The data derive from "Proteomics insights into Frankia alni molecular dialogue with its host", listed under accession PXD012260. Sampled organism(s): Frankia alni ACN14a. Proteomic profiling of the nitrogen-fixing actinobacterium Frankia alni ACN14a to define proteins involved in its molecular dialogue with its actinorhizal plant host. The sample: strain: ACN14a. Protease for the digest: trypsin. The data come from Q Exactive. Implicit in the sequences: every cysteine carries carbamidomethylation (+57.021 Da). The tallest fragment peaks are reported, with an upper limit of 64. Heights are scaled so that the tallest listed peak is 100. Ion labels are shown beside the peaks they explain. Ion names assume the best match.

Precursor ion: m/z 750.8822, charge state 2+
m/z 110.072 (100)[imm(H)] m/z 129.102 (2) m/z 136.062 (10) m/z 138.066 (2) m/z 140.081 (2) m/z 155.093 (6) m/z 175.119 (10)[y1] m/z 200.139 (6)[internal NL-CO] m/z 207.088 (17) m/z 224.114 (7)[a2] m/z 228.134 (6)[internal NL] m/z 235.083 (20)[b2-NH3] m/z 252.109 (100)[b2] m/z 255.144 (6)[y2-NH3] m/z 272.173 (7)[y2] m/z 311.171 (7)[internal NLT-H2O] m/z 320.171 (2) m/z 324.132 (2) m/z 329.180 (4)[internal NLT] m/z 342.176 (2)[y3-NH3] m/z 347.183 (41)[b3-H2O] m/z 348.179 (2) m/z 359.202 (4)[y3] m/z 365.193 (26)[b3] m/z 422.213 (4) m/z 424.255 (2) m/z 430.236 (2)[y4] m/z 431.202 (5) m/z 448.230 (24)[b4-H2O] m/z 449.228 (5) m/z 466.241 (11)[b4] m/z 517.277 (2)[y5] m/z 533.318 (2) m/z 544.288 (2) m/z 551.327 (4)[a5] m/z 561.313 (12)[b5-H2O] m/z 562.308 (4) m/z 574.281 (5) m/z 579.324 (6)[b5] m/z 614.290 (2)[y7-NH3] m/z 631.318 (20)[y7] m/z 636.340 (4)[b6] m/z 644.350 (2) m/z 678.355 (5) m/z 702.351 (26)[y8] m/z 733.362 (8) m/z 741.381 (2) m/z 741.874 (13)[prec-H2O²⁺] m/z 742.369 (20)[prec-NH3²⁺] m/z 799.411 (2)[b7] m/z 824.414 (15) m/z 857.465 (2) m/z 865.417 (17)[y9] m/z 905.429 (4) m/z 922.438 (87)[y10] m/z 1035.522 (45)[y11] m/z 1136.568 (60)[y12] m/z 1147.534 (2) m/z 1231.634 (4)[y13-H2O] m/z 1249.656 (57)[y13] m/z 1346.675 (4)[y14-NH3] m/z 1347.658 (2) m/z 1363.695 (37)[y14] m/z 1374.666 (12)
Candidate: HNLTIGYAGGSASPR
Reliability: very strong, 99%
Error: +1.2 ppm; Bonds covered: 13 of 14; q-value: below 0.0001; Protein: Serine O-acetyltransferase (FRAAL6257, Q0RCE5); Residues whose order the peaks leave open: none